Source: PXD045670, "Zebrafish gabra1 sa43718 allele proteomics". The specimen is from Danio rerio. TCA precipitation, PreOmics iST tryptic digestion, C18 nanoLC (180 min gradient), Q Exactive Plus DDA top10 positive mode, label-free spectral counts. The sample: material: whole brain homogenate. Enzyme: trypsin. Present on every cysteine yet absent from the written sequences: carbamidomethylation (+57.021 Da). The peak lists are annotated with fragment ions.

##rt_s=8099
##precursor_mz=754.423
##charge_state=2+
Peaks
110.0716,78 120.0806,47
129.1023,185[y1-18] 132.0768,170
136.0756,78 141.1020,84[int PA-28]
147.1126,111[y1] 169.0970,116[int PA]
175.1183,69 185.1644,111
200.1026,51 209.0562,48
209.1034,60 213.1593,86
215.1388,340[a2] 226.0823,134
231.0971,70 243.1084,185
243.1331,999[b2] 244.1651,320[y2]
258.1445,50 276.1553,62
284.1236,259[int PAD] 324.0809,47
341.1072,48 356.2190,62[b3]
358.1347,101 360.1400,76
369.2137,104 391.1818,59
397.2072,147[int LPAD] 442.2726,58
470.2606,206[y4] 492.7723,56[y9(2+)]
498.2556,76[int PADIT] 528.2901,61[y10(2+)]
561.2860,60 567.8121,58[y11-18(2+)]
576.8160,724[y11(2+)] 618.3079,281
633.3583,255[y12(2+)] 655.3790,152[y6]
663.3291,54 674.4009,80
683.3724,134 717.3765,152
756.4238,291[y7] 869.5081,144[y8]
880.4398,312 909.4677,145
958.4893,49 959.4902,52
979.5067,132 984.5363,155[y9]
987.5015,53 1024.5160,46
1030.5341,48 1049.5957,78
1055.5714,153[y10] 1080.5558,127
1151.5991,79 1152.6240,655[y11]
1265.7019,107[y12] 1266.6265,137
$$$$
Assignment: IELPADITGKPEPK
Reliability: secure, 99%
Monoisotopic mass: 1506.8294 Da
Bond coverage: 10 of 13
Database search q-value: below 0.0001
Protein: Titin isoform X1 (ttn.2, A0AC58GHF7)
Species: Danio rerio
Measured neutral mass: 1506.831 Da
Order taken from the database: I1-E2, G9-K10, P11-E12
Probable co-eluting peptide: NQDATVYVGGLDEK/2 at m/z 754.87, with 243.11 is b2; 276.16 is y2; 358.13 is b3; 391.18 is y3; 561.29 is y5; 618.31 is y6; 717.38 is y7; 880.44 is y8; 979.51 is y9; 1080.56 is y10; 1151.60 is y11; 1266.63 is y12